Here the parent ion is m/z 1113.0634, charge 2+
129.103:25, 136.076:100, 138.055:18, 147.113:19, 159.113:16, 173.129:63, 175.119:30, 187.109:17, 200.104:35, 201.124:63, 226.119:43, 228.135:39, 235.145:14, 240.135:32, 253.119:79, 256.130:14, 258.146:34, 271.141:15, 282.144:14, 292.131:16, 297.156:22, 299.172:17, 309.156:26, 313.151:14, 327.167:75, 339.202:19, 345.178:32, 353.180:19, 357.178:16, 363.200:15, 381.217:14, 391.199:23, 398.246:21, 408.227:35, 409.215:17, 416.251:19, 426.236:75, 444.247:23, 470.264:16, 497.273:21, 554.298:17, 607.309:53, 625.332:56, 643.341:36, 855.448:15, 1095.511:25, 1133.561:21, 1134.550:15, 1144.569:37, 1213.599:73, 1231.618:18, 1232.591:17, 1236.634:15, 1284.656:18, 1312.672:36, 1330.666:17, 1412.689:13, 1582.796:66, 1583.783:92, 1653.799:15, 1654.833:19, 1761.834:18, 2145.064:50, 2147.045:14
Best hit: SLGSVQAPSYGARPVSSAASVYA
Match confidence: 0.90
Modified residues: none | Formula: C97H153N27O33 | Calculated monoisotopic mass: 2224.1124 Da | Precursor mass error: -0.1 ppm | Matched intensity: 43% | Bond coverage: 7 of 22 | Protein: Keratin, type I cytoskeletal 18 (KRT18, P05783) | Position in protein: 15-37 | Precursor neutral mass: 2224.112 Da | Residues whose order the peaks leave open: S1-L2, Q6-A7, P8-A12, R13-V21, Y22-A23
Assigned peaks: {"253.12": "y(2)", "554.30": "y(11)²⁺", "1582.80": "y(16)", "201.12": "b(2)", "258.15": "b(3)", "345.18": "b(4)", "444.25": "b(5)", "643.34": "b(7)", "240.14": "b(3)-H2O", "327.17": "b(4)-H2O", "426.24": "b(5)-H2O", "625.33": "b(7)-H2O", "173.13": "a(2)", "416.25": "a(5)", "256.13": "internal APS", "292.13": "internal YGA", "297.16": "internal QAP", "299.17": "internal VQA", "136.08": "imm(Y)"}

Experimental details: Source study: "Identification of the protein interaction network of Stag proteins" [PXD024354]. The material is from Homo sapiens. Experimental condition: strain: HCT116 RAD21-mAID-mClover OsTIR1; material: chromatin-bound protein immunoprecipitate. For digestion, trypsin was used. Tandem mass spectra were obtained on Q Exactive. Note that fragments of known charge are reported as if singly charged.